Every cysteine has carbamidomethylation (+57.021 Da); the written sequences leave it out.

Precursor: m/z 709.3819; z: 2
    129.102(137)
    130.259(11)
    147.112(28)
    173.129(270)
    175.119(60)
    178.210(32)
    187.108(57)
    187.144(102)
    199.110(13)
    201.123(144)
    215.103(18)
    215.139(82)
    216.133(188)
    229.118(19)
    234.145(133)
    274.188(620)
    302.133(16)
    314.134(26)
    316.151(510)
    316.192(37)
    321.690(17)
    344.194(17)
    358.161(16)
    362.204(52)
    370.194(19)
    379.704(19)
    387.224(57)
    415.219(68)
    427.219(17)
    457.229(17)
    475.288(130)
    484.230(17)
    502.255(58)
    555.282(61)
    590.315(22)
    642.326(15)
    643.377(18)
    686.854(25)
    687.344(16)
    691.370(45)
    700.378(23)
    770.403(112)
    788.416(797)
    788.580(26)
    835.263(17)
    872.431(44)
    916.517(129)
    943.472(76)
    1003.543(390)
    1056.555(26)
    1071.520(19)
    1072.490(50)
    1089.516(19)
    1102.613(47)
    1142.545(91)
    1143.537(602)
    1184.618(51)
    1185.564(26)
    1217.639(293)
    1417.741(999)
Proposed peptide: SLDVSKPTDLQSK (confidence 0.99)
PTMs: none
Calculated monoisotopic mass: 1416.7460 Da
Mass error: +2.3 ppm
Explained intensity: 57%
Bond coverage: 11 of 12
Protein: Actin cytoskeleton-regulatory complex protein PAN1-like isoform X1 (LOC113503212, A0A7E5WJI9)
Organism: Trichoplusia ni
Stretches of unproven order: S1-L2
Interpreted peaks: y1 (147.112), y2 (234.145), y3 (362.204), y4 (475.288), y5 (590.315), y6 (691.370), y7 (788.416), y8 (916.517), y9 (1003.543), y10 (1102.613), y11 (1217.639), b2 (201.123), b3 (316.151), b4 (415.219), b5 (502.255), b9 (943.472), b10 (1056.555), b11 (1184.618), y1-H2O (129.102), y2-H2O (216.133), y3-H2O (344.194), y7-H2O (770.403), a2 (173.129), a4 (387.224), precursor-H2O^2+ (700.378), internal VS (187.108), internal PT (199.110), internal DV (215.103), internal LD (229.118), internal DVS (302.133), internal PTD (314.134), internal PTDL (427.219), internal PTDLQ (555.282)

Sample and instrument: The study covers Spodoptera frugiperda and Trichoplusia ni. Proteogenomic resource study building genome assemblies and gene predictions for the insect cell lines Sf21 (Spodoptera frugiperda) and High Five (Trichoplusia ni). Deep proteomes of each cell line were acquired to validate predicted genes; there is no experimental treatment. Experimental condition: strain: High Five; material: cells; extract: tryptic peptides, high pH reversed-phase prefractionated; method: MaxQuant Andromeda peak list, HCD FTMS. Protease for the digest: trypsin. Where isotope peaks gave a fragment's charge, it was converted to its singly charged m/z.